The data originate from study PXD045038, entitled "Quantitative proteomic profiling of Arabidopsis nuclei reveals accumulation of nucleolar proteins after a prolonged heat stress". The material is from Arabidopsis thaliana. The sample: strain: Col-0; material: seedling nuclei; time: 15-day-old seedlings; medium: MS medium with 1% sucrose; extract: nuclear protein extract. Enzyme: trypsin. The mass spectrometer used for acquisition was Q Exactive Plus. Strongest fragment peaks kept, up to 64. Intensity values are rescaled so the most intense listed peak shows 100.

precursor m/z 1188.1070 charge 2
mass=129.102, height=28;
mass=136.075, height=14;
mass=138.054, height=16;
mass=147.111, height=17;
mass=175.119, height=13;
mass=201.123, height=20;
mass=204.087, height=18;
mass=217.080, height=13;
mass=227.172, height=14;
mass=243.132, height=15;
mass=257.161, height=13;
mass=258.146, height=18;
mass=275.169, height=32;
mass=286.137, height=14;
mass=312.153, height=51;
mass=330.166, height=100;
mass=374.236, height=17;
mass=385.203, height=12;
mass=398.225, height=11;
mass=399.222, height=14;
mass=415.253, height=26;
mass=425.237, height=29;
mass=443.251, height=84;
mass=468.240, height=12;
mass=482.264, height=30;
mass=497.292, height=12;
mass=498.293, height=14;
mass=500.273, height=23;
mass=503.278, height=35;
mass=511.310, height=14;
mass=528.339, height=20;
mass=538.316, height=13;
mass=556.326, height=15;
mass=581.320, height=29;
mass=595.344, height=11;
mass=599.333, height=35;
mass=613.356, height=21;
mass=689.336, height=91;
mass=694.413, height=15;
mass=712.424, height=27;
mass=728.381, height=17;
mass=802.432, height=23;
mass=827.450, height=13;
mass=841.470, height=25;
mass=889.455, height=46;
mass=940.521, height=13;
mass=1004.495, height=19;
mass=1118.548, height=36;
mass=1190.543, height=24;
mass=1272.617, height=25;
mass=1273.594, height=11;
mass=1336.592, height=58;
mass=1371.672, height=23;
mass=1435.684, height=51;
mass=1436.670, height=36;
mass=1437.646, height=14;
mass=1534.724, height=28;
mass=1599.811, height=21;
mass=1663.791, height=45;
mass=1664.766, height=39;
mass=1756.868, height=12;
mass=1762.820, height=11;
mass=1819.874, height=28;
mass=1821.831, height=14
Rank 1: LSELLGVEVVM[Oxidation]ANDSIGEEVQK, 99%
PTMs: oxidation on M11; Molecular formula: C101H171N25O38S; Precursor error: +2.4 ppm; Explained intensity: 70%; Cleavages seen: 18 of 21; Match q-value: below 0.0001
Peak assignments:
- 129.10: y1-H2O
- 147.11: y1
- 201.12: b2
- 217.08: int(SE)
- 243.13: int(EL)
- 257.16: y2-H2O
- 258.15: y2-NH3
- 275.17: y2
- 286.14: int(GVE)
- 312.15: b3-H2O
- 330.17: b3
- 374.24: y3
- 399.22: int(LGVE)
- 415.25: a4
- 425.24: b4-H2O
- 443.25: b4
- 503.28: y4
- 528.34: a5
- 538.32: b5-H2O
- 556.33: b5
- 595.34: b6-H2O
- 613.36: b6
- 689.34: y6
- 694.41: b7-H2O
- 712.42: b7
- 802.43: y7
- 841.47: b8
- 889.46: y8
- 940.52: b9
- 1004.50: y9
- 1118.55: y10
- 1336.59: y12
- 1371.67: y13-CH4SO
- 1435.68: y13
- 1534.72: y14
- 1663.79: y15
- 1762.82: y16
- 1819.87: y17